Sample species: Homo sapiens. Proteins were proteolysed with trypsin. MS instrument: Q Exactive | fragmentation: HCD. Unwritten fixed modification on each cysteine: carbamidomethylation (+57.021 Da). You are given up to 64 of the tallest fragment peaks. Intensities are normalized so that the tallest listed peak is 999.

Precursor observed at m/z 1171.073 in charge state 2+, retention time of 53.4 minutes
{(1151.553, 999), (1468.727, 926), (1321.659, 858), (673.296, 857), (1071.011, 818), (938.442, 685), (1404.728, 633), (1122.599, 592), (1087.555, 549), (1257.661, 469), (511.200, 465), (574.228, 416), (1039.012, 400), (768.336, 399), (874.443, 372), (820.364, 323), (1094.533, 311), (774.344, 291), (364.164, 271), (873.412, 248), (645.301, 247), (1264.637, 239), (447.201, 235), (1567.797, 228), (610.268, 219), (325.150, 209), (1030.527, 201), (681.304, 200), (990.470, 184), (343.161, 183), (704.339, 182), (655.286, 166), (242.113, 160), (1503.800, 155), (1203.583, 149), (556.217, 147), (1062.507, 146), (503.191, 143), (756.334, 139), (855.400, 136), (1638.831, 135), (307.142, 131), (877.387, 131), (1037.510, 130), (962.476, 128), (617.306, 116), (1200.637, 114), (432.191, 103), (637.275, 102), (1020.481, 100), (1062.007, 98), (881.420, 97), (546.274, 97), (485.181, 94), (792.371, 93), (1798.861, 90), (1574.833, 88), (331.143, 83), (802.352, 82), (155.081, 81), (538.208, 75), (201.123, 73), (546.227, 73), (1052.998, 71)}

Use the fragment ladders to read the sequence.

From precursor m/z 1171.073 and charge 2+, the neutral mass comes to 2340.131 Da.

The y series is read from the C-terminus and starts from water plus a proton (19.018):
y2 307.142: +288.124 = perhaps C(+57.02) + K (order unknown)
y3 364.164: +57.022 = G
y4 511.200: +147.036 = M(+15.99)
y5 610.268: +99.068 = V
y6 681.304: +71.036 = A
y7 768.336: +87.032 = S
y8 881.420: +113.084 = L/I
y9 938.442: +57.022 = G
y10 1037.510: +99.068 = V
y11 1094.533: +57.023 = G
y12 1151.553: +57.020 = G
y13 1264.637: +113.084 = L/I
y14 1321.659: +57.022 = G
y15 1468.727: +147.068 = F
y16 1567.797: +99.070 = V
y17 1638.831: +71.034 = A
y18 1798.861: +160.030 = C(+57.02)
Gap between the last y ion and the whole peptide (MH+): 542.28 = unidentified residues

b ladder, read from the N-terminal end, beginning with a proton (1.007):
b2 201.123: +200.116 = perhaps L/I + S, or T + V (order unknown)
b? 774.344: +573.221 = unidentified residues
b? 873.412: +99.068 = V
b? 1020.481: +147.069 = F

Between the cleavages of b 201.123 and y 1798.861, by the precursor mass: 342.16 = perhaps R + W (order unknown)

So far the sequence reads [200.116 Da][342.16 Da]CAVFGLGGVGLSAVM(+15.99)G[288.124 Da], with masses in place of the unread parts. Mass does not tell L from I, so L stands for either.

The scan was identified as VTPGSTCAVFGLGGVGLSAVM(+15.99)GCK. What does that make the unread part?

200.116: VT, 200.116 by calculation
342.16: PGST, 342.154 by calculation
288.124: C(+57.02)K, 288.126 by calculation
Total: 2340.128 Da calculated, 2340.131 Da from the precursor.

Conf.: almost certain
Matched peaks: 155.081 is internal-PG; 201.123 is b2; 242.113 is internal-PGS; 307.142 is y2; 331.143 is internal-CAV; 343.161 is internal-TPGS; 364.164 is y3; 432.191 is internal-TCAV; 447.201 is y4-CH4SO; 503.191 is internal-PGSTC; 511.200 is y4; 574.228 is internal-PGSTCA; 610.268 is y5; 617.306 is y6-CH4SO; 681.304 is y6; 704.339 is y7-CH4SO; 756.334 is b8-H2O; 768.336 is y7; 774.344 is b8; 855.400 is b9-H2O; 873.412 is b9; 874.443 is y9-CH4SO; 881.420 is y8; 938.442 is y9; 1020.481 is b10; 1030.527 is y11-CH4SO; 1037.510 is y10; 1039.012 is y22-CH4SO²⁺; 1062.007 is y22-H2O²⁺; 1062.507 is y22-NH3²⁺; 1071.011 is y22²⁺; 1087.555 is y12-CH4SO; 1094.533 is y11; 1151.553 is y12; 1200.637 is y13-CH4SO; 1257.661 is y14-CH4SO; 1264.637 is y13; 1321.659 is y14; 1404.728 is y15-CH4SO; 1468.727 is y15; 1503.800 is y16-CH4SO; 1567.797 is y16; 1574.833 is y17-CH4SO; 1638.831 is y17; 1798.861 is y18